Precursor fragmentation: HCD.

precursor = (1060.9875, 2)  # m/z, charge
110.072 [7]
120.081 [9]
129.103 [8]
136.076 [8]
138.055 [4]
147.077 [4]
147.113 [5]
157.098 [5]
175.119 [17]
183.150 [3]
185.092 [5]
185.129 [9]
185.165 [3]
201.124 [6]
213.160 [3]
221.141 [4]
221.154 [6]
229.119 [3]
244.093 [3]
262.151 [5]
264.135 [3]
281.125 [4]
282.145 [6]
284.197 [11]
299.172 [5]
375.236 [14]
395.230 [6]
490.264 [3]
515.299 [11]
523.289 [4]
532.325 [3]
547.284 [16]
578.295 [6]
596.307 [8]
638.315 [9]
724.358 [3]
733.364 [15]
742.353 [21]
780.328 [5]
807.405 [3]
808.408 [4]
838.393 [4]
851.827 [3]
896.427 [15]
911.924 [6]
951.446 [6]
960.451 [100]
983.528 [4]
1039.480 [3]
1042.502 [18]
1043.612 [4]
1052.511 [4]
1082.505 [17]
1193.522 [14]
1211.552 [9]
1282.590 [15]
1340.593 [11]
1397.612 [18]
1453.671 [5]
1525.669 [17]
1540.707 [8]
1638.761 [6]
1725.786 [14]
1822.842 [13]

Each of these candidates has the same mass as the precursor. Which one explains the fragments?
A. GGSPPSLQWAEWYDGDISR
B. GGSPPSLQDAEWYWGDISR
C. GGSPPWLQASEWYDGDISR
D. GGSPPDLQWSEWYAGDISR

Answer: B
b and y ions matched in the spectrum: 15 for A, 20 for B, 9 for C and 10 for D.

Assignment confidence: 0.99
Identified fragments:
ion	m/z
y1+	175.119
y2+	262.151
y3+	375.236
y4+	490.264
y5+	547.284
y6+	733.364
y7+	896.427
y8+	1082.505
y9+	1211.552
y10+	1282.590
y11+	1397.612
y12+	1525.669
y13+	1638.761
y14+	1725.786
y15+	1822.842
y15++	911.924
y16++	960.451
b7+	596.307
b8+	724.358
b11+	1039.480
y16-H2O++	951.446
b4-H2O+	281.125
b7-H2O+	578.295
int(SP-CO)	157.098
int(SP)	185.092
int(SL)	201.124
int(DI)	229.119
int(QD)	244.093
int(SPP-H2O)	264.135
int(SPP)	282.145
int(PPSL)	395.230
int(PPSLQ)	523.289
int(PPSLQD)	638.315
immonium Y	136.076